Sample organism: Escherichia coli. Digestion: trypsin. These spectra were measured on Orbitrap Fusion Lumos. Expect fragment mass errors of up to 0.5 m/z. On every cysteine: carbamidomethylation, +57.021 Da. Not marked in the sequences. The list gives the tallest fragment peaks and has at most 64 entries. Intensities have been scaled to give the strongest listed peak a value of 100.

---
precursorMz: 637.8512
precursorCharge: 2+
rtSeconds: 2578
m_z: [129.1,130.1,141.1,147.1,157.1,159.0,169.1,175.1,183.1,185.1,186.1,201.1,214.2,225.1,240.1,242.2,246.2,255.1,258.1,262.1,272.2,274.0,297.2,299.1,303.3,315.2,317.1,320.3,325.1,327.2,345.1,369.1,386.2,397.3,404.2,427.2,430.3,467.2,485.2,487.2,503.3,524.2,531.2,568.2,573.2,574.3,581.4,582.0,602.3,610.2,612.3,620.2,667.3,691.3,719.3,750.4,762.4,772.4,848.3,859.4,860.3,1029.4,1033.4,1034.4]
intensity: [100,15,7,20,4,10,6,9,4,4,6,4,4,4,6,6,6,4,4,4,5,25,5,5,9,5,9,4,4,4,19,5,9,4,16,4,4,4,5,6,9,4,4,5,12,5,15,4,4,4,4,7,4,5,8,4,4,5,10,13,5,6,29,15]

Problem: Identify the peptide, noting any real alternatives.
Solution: LKGQESEVTGVK
Reliability: secure

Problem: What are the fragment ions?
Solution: {"129.1": "y(1)-H2O", "147.1": "y(1)", "214.2": "a(2)", "225.1": "b(2)-NH3", "242.2": "b(2)", "246.2": "y(2)", "299.1": "b(3)", "303.3": "y(3)", "317.1": "y(6)++", "386.2": "y(4)-H2O", "404.2": "y(4)", "427.2": "b(4)", "503.3": "y(5)", "581.4": "y(11)++", "719.3": "y(7)", "772.4": "b(7)", "848.3": "y(8)", "1029.4": "b(10)", "1033.4": "y(10)", "1034.4": "y(10) iso1"}